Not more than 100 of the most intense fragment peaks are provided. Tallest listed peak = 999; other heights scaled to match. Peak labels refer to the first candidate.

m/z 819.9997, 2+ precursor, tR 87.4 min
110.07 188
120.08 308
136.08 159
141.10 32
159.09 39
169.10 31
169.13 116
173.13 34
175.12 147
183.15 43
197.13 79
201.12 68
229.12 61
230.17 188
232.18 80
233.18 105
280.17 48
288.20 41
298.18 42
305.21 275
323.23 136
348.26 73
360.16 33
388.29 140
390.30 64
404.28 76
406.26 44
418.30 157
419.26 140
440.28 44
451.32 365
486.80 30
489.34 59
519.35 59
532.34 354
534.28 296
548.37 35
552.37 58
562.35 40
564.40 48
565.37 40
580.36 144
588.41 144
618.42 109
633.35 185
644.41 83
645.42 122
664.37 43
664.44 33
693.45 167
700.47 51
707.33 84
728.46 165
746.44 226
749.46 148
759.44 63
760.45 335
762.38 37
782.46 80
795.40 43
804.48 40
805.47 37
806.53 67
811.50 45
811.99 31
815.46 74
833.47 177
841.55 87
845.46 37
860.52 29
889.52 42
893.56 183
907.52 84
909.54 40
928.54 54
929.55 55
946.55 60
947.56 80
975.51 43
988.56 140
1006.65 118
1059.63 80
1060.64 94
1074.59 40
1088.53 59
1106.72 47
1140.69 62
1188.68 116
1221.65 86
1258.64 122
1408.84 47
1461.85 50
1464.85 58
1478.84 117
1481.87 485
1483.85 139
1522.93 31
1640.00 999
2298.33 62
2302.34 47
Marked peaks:
ion	m/z
intact tag	305.21
b1	419.26
y1	451.32
b2	534.28
y2-18	562.35
y2	580.36
b3	633.35
y3	693.45
b4	746.44
y4	806.53
b5-18	815.46
b5	833.47
y5	893.56
b6-18	928.54
b6-18 M+1	929.55
b6	946.55
y6	1006.65
b8	1188.68
Peptide call: [+304.2071]-NDVLSLLEK[+304.2071] (near certain)
Mods: a TMTpro tag on the N-terminus and a TMTpro tag on K9
Chemical formula: C61[13C]14H129N13[15N]4O22
Precursor mass error: -0.0 ppm
Explained intensity: 25%
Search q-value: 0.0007
Source protein: 14-3-3 protein zeta/delta (Ywhaz, P63102)
Position in protein: 95-103
Protein's organism: Rattus norvegicus
Measured neutral mass: 1637.985 Da
Cleavage: one end was not made by the enzyme

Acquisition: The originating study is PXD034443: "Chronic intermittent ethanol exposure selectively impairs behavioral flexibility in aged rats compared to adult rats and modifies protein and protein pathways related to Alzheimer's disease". Biological source: Rattus norvegicus. The sample: material: hippocampus; time: aged (70 weeks old at start); tmt mix: ethanol gavage and water gavage rats; fraction: 8. Digestion protease: trypsin. Note that the instrument was Q Exactive HF.